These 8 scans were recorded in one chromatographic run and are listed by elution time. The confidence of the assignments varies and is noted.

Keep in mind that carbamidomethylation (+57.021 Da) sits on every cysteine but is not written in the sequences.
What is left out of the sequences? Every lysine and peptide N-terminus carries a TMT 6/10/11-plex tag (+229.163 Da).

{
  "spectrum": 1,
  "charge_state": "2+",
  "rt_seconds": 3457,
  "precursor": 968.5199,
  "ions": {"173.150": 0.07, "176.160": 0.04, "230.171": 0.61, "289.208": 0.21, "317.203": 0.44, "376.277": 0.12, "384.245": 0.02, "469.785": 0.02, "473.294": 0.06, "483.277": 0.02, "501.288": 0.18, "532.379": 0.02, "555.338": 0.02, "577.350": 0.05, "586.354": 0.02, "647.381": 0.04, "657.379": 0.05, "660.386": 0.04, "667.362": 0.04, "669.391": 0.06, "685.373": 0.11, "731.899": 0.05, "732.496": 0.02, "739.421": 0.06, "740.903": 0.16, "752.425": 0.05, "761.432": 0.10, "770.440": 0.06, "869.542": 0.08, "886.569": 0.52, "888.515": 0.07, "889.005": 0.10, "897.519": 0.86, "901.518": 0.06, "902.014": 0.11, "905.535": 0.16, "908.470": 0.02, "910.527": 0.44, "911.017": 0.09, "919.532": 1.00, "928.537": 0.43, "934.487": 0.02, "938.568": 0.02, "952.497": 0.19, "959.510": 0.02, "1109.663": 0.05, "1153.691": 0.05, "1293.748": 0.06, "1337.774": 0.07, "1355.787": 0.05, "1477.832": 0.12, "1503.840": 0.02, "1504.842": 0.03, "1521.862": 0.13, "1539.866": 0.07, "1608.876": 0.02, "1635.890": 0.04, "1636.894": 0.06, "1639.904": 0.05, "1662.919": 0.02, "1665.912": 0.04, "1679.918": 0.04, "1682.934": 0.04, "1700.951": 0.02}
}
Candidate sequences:
#1 SPSPSPTS(+79.97)PGSLRK | 0.85
#2 SPSPSPT(+79.97)SPGSLRK | 0.10
Theoretical neutral mass: 1935.0232 Da
Explained intensity: 53%
Assignments for the first candidate: 230.171 (cleaved tag), 289.208 (a1), 317.203 (b1), 376.277 (y1), 473.294 (a3), 483.277 (b3-H2O), 501.288 (b3), 532.379 (y2), 577.350 (y9-H3PO4++), 657.379 (a5), 667.362 (b5-H2O), 669.391 (y11-H3PO4++), 685.373 (b5), 731.899 (b13-H3PO4++), 732.496 (y4), 761.432 (y13-H3PO4++), 869.542 (y6-NH3), 886.569 (y6), 919.532 (parent-H3PO4++), 952.497 (b8-H3PO4), 959.510 (parent-H2O++), 1153.691 (y9-H3PO4), 1337.774 (y11-H3PO4), 1521.862 (y13-H3PO4)

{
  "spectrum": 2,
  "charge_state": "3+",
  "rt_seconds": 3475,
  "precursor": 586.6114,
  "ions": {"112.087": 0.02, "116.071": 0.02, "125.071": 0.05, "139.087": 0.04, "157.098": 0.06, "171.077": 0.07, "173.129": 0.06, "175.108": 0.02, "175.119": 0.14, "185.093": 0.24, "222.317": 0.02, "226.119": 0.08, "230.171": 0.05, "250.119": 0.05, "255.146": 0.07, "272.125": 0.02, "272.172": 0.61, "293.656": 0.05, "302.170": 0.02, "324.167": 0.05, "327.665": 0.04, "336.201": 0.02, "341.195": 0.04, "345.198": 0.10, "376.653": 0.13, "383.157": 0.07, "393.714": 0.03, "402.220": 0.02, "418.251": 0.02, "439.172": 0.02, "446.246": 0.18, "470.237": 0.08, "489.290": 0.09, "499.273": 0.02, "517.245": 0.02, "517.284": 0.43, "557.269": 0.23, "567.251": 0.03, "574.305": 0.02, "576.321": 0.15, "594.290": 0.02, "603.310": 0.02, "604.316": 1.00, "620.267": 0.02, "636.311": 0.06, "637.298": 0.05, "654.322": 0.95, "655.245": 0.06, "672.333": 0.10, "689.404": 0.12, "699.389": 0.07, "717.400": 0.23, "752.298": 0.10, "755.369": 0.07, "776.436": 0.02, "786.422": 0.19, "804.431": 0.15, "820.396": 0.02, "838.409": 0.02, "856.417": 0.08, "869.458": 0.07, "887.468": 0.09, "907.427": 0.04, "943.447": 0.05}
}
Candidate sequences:
#1 DTASLSTTPSES(+79.97)PR | 0.99
Theoretical neutral mass: 1756.8083 Da
Explained intensity: 84%
Assignments: 112.087 (imm. R-NH3), 157.098 (internal PS-CO), 175.119 (y1), 185.093 (internal PS), 230.171 (cleaved tag), 255.146 (y2-NH3), 272.172 (y2), 302.170 (internal LST), 327.665 (y6-H3PO4++), 341.195 (y3-H3PO4), 345.198 (b1), 376.653 (y6++), 418.251 (a2), 439.172 (y3), 446.246 (b2), 470.237 (y4-H3PO4), 489.290 (a3), 499.273 (b3-H2O), 517.284 (b3), 557.269 (y5-H3PO4), 576.321 (a4), 604.316 (b4), 654.322 (y6-H3PO4), 655.245 (y5), 689.404 (a5), 699.389 (b5-H2O), 717.400 (b5), 752.298 (y6), 755.369 (y7-H3PO4), 776.436 (a6), 786.422 (b6-H2O), 804.431 (b6), 856.417 (y8-H3PO4), 887.468 (b7-H2O), 943.447 (y9-H3PO4)

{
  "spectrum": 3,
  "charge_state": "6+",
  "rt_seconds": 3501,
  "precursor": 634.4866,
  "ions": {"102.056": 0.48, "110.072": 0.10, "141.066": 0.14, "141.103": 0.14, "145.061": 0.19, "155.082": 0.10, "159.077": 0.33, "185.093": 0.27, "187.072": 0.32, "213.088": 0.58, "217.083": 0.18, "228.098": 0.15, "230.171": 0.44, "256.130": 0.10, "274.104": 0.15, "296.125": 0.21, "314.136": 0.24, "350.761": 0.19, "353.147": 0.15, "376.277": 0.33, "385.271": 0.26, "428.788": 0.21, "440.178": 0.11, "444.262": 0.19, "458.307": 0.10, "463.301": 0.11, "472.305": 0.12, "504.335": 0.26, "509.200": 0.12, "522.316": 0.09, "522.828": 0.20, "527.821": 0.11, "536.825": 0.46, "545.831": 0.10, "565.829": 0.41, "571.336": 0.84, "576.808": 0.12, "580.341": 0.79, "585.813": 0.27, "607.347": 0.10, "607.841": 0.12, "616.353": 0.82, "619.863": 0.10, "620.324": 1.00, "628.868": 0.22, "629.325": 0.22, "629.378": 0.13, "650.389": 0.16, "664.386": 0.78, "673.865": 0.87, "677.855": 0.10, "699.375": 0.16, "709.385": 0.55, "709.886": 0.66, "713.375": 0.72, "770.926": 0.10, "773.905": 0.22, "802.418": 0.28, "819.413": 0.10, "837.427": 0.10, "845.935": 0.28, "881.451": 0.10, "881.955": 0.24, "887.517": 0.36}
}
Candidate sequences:
#1 KLS(+79.97)SSESPAPDTGSSAASGEADTSRPGTQQK | 0.75
#2 KLSS(+79.97)SESPAPDTGSSAASGEADTSRPGTQQK | 0.20
Assignments for the first candidate: 102.056 (imm. E), 141.066 (internal TG-H2O), 145.061 (internal GS), 155.082 (internal PG), 159.077 (internal TG), 185.093 (internal SP), 187.072 (internal GE), 213.088 (internal PD), 217.083 (internal SE), 230.171 (cleaved tag), 256.130 (internal SPA), 274.104 (internal DTG), 296.125 (internal ESP-H2O), 314.136 (internal ESP), 350.761 (b2++), 376.277 (y1), 385.271 (b3-H3PO4++), 428.788 (b4-H3PO4++), 444.262 (y6++), 472.305 (b5-H3PO4++), 504.335 (y2), 522.316 (y7++), 536.825 (b6-H3PO4++), 565.829 (y8++), 576.808 (b6-H2O++), 580.341 (b7-H3PO4++), 585.813 (b6++), 607.347 (y9-H2O++), 607.841 (y9-NH3++), 616.353 (y9++), 620.324 (b7-H2O++), 628.868 (b8-H3PO4++), 629.325 (b7++), 664.386 (b9-H3PO4++), 673.865 (y10++), 677.855 (b8++), 709.385 (y11++), 709.886 (y11++ isotope), 713.375 (b9++), 773.905 (y12++), 802.418 (y13++), 819.413 (b11++), 837.427 (y14-NH3++), 845.935 (y14++), 881.451 (y15++), 887.517 (y6)

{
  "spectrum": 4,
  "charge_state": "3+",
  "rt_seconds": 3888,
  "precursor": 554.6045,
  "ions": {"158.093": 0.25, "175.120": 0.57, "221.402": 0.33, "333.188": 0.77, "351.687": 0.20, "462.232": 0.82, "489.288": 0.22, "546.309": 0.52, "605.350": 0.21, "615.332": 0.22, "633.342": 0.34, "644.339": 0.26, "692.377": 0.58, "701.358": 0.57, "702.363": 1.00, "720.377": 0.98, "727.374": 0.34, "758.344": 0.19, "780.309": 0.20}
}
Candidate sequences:
#1 TASGSSVTS(+79.97)LEGTR | 0.80
#2 TASGSSVT(+79.97)SLEGTR | 0.20
Assignments for the first candidate: 158.093 (y1-NH3), 175.120 (y1), 333.188 (y3), 462.232 (y4), 489.288 (b3), 546.309 (b4), 605.350 (a5), 615.332 (b5-H2O), 633.342 (b5), 644.339 (y6-H3PO4), 692.377 (a6), 702.363 (b6-H2O), 720.377 (b6)

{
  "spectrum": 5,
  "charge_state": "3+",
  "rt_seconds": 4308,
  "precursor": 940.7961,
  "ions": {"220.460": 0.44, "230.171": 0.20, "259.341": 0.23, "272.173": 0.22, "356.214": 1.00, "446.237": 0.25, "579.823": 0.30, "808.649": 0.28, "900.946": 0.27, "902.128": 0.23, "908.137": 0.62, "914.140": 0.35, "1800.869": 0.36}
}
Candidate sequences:
#1 GS(+79.97)PIVQEPEEASEPKEESSPR | 0.90
Theoretical neutral mass: 2819.3632 Da
Explained intensity: 60%
Assignments: 230.171 (cleaved tag), 272.173 (y2), 356.214 (b2-H3PO4), 446.237 (y4), 579.823 (y8++), 900.946 (y14++), 908.137 (parent-H3PO4+++)

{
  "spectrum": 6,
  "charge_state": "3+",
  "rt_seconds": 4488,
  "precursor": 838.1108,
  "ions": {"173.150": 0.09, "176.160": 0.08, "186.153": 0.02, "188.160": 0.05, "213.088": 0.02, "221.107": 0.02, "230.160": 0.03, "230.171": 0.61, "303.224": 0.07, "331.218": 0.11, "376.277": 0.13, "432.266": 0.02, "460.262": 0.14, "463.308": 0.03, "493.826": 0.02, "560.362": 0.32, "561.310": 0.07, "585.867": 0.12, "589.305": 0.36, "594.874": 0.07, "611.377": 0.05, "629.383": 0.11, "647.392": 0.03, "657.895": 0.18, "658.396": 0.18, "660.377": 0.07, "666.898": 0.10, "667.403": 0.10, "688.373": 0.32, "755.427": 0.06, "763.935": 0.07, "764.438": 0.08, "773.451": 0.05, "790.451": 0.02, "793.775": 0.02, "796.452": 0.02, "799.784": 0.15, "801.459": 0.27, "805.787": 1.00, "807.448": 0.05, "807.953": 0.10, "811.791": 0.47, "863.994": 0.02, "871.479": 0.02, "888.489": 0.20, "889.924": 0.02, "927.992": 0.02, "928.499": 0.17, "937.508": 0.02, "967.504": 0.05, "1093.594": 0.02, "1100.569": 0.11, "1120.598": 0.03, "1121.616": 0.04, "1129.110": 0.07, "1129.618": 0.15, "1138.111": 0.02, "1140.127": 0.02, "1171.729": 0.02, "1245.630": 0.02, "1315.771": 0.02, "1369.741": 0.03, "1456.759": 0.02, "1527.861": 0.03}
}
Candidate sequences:
#1 TEEVLSPDGS(+79.97)PSKSPSK | 0.55
#2 TEEVLSPDGSPSKS(+79.97)PSK | 0.35
#3 TEEVLSPDGSPS(+79.97)KSPSK | 0.05
Assignments for the first candidate: 213.088 (internal PD), 230.171 (cleaved tag), 303.224 (a1), 331.218 (b1), 376.277 (y1), 432.266 (a2), 460.262 (b2), 463.308 (y2), 493.826 (y5-H2O++), 560.362 (y3), 561.310 (a3), 585.867 (y7-H2O++), 589.305 (b3), 594.874 (y7++), 629.383 (y4-H2O), 647.392 (y4), 657.895 (y9-H3PO4++), 658.396 (y9-H3PO4++ isotope), 660.377 (a4), 688.373 (b4), 763.935 (y11-H3PO4++), 764.438 (y11-H3PO4++ isotope), 801.459 (b5), 807.448 (y12-H3PO4++), 807.953 (y12-H3PO4++ isotope), 863.994 (y13-H3PO4++), 888.489 (b6), 927.992 (b14-H3PO4++), 1100.569 (b8)

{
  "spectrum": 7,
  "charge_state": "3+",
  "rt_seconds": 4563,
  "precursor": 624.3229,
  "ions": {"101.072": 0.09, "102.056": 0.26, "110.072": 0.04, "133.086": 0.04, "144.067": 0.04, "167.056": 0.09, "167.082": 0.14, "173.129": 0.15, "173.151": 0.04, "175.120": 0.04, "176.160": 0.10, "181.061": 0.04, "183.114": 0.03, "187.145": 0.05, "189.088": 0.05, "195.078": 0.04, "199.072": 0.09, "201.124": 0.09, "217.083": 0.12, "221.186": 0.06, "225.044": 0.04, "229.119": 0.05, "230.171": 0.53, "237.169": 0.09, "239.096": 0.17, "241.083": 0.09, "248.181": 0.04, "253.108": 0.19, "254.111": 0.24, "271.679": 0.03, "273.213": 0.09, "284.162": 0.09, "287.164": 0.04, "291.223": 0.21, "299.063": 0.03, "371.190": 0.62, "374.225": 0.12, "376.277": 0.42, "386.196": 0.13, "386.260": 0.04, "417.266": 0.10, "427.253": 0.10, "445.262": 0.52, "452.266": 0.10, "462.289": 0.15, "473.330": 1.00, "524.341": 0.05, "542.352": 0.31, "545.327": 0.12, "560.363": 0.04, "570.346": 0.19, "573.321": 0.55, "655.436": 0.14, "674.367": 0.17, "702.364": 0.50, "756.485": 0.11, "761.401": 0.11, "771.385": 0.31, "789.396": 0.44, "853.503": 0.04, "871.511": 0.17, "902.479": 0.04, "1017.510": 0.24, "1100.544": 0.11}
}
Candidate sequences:
#1 GSAQESLDTIS(+79.97)PK | 0.98
Theoretical neutral mass: 1869.9491 Da
Explained intensity: 69%
Assignments: 101.072 (imm. Q), 102.056 (imm. E), 173.129 (internal SL-CO), 183.114 (internal SL-H2O), 189.088 (internal ES-CO), 199.072 (internal ES-H2O), 201.124 (internal SL), 217.083 (internal ES), 229.119 (internal LD), 230.171 (cleaved tag), 237.169 (y2++), 271.679 (y3-H3PO4++), 374.225 (b2), 376.277 (y1), 417.266 (a3), 427.253 (b3-H2O), 445.262 (b3), 473.330 (y2), 542.352 (y3-H3PO4), 545.327 (a4), 573.321 (b4), 655.436 (y4-H3PO4), 674.367 (a5), 702.364 (b5), 756.485 (y5-H3PO4), 761.401 (a6), 771.385 (b6-H2O), 789.396 (b6), 871.511 (y6-H3PO4), 902.479 (b7), 1017.510 (b8), 1100.544 (b9-H2O)

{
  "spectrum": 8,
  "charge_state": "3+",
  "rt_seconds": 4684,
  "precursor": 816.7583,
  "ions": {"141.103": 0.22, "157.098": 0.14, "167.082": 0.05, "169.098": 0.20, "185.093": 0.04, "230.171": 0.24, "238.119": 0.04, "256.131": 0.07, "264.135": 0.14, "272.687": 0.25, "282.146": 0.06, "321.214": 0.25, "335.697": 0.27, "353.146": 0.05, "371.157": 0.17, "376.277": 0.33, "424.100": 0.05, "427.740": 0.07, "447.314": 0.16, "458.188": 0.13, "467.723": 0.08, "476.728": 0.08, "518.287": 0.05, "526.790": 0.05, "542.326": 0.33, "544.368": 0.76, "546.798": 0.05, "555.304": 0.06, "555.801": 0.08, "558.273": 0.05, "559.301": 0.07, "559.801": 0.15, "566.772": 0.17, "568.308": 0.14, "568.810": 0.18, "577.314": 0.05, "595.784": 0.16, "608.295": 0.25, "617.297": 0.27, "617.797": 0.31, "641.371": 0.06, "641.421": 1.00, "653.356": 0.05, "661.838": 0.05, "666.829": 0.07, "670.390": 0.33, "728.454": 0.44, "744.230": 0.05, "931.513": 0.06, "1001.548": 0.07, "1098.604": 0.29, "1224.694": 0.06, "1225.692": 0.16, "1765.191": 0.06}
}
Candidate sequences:
#1 RSS(+79.97)QPSPTTVPASDSPPAK | 0.60
#2 RS(+79.97)SQPSPTTVPASDSPPAK | 0.35
Assignments for the first candidate: 141.103 (internal PA-CO), 157.098 (internal PS-CO), 167.082 (internal PS-H2O), 169.098 (internal PA), 185.093 (internal PS), 230.171 (cleaved tag), 238.119 (internal PAS-H2O), 256.131 (internal PAS), 264.135 (internal PSP-H2O), 272.687 (y3++), 282.146 (internal PSP), 321.214 (y4++), 335.697 (b4-H3PO4++), 371.157 (internal PASD), 376.277 (y1), 427.740 (b6-H3PO4++), 447.314 (y2), 458.188 (internal PASDS), 467.723 (b6-H2O++), 476.728 (b6++), 526.790 (b8-H3PO4++), 542.326 (b3-H3PO4), 544.368 (y3), 566.772 (b8-H2O++), 577.314 (b9-H3PO4++), 617.297 (b9-H2O++), 617.797 (b9-H2O++ isotope), 641.421 (y4), 666.829 (b10-H2O++), 670.390 (b4-H3PO4), 728.454 (y5), 1001.548 (y8), 1098.604 (y9)

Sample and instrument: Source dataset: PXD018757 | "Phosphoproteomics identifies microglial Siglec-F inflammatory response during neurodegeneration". Source species: Mus musculus. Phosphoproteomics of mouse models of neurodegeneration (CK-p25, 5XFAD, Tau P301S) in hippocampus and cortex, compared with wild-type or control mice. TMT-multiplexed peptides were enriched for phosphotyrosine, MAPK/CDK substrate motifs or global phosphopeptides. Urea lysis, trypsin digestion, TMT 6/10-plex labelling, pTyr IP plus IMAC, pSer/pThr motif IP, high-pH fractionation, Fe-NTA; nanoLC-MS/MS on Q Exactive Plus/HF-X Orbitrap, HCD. Recorded for this sample: method: TMT labelled, phosphopeptide enrichment, LC-MS/MS. The sample was digested using trypsin. Fragmentation: HCD.